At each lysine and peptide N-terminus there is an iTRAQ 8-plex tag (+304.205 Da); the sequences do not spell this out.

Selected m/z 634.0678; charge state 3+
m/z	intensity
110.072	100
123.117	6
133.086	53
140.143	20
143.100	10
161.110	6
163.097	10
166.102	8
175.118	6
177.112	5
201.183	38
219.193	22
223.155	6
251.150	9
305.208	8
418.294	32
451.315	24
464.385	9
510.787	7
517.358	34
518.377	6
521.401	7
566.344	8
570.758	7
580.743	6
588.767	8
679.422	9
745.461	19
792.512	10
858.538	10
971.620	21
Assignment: LVPMIIHLLDK, 99%
Mods: only the fixed ones
Molecular formula: C75[13C]14H154N20[15N]2O20S
Monoisotopic mass: 1899.1841 Da
Precursor mass error: -1.3 ppm
Backbone bonds with an ion: 9 of 10
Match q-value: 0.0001
Neutral mass: 1899.182 Da
Order not fixed by the main ion series: P3-M4
Fragment matches:
ion	m/z
Imm-H	110.072
int IH-CO	223.155
int IH	251.150
whole tag	305.208
b1	418.294
y1	451.315
b2	517.358
y2	566.344
y3	679.422
b4	745.461
y4	792.512
b5	858.538
b6	971.620

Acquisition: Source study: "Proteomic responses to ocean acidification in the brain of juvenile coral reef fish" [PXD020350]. The sample under study is from Acanthochromis polyacanthus. Recorded for this sample: material: whole brain; time: juvenile, 5 weeks old; extract: protein, tryptic peptides, SCX fractionated; mixed channels: control and elevated CO2 (short-term, long-term, inter-generational) for sensitive and tolerant parental phenotypes. The proteins underwent trypsin digestion. The mass spectrometer used for acquisition was Q Exactive HF.